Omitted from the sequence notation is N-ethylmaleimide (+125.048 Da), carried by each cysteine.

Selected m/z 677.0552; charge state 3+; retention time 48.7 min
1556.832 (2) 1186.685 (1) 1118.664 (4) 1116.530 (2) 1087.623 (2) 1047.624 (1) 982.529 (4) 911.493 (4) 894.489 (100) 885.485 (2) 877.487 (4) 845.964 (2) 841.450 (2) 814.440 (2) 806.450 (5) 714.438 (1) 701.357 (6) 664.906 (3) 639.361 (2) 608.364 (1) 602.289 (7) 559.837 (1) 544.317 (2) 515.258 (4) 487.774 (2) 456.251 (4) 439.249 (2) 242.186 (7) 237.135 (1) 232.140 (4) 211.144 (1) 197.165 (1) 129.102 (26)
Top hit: LKPGVRPIADAPLVSPADGR
P(correct): 0.90
Formula: C90H153N27O26; Monoisotopic mass: 2028.1480 Da; Precursor error: -2.1 ppm; Intensity explained: 76%; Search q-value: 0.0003
Ion assignments: 232.14 y2, 515.26 y5, 602.29 y6, 701.36 y7, 814.44 y8, 911.49 y9, 456.25 y9²⁺, 982.53 y10, 845.96 y17²⁺, 894.49 y18²⁺, 639.36 y19³⁺, 242.19 b2, 1047.62 b10, 1118.66 b11, 559.84 b11²⁺, 608.36 b12²⁺, 664.91 b13²⁺, 714.44 b14²⁺, 885.49 y18-H2O²⁺, 211.14 int PI

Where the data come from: Species in the dataset: Yarrowia lipolytica and Rhodotorula toruloides. The sample: strain: IFO0880; material: cells; method: label-free data-dependent acquisition, Orbitrap Fusion Lumos. Proteolysis: trypsin. Fragment ions were generated by HCD.